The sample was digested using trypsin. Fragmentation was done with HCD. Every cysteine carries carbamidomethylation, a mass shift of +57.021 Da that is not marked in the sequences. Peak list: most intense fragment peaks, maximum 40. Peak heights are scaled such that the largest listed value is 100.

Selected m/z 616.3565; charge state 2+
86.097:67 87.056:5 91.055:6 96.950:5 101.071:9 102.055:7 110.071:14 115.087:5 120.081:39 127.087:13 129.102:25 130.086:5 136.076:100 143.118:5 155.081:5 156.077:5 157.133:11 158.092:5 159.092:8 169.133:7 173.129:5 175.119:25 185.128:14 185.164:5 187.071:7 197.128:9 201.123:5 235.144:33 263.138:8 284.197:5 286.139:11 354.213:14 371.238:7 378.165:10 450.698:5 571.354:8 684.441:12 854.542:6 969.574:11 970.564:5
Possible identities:
- YVDAVLTVPVR (confidence 99%)
Precursor mass error: +1.0 ppm; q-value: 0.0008; Precursor neutral mass: 1230.698 Da
Assignments: 86.097 immonium L/I, 136.076 immonium Y, 158.092 y1-NH3, 169.133 int VP-CO, 173.129 int TV-CO, 175.119 y1, 187.071 int DA, 197.128 int VP, 201.123 int TV, 235.144 a2, 263.138 b2, 284.197 int AVL, 286.139 int VDA, 354.213 y3-NH3, 371.238 y3, 378.165 b3, 571.354 y5, 684.441 y6, 854.542 y8, 969.574 y9